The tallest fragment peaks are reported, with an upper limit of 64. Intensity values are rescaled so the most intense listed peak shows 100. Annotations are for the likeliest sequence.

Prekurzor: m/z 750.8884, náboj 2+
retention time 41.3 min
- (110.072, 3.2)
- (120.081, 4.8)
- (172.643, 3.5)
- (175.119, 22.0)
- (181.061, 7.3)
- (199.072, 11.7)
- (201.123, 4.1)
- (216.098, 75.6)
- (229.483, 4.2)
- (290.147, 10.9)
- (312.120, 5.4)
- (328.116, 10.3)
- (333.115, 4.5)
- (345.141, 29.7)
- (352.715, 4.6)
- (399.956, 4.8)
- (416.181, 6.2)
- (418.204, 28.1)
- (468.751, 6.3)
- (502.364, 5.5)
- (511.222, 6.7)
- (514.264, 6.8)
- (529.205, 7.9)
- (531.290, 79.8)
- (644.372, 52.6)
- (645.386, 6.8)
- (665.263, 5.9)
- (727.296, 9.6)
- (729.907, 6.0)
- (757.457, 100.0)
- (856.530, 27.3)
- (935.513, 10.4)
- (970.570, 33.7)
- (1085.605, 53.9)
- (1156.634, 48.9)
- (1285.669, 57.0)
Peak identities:
mz,ion
175.119,y(1)
290.147,y(2)
418.204,y(3)
531.290,y(4)
644.372,y(5)
757.457,y(6)
856.530,y(7)
970.570,y(8)
1085.605,y(9)
1156.634,y(10)
1285.669,y(11)
216.098,b(2)
345.141,b(3)
416.181,b(4)
514.264,y(4)-NH3
199.072,b(2)-NH3
328.116,b(3)-NH3
727.296,b(7)-NH3
Likeliest peptide: SQEADNVLILQDR 99%
Molecular formula: C62H105N19O24 | Species: Homo sapiens | Order not fixed by the main ion series: S1-Q2

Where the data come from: Organism of origin: Homo sapiens. Fragmentation type: HCD.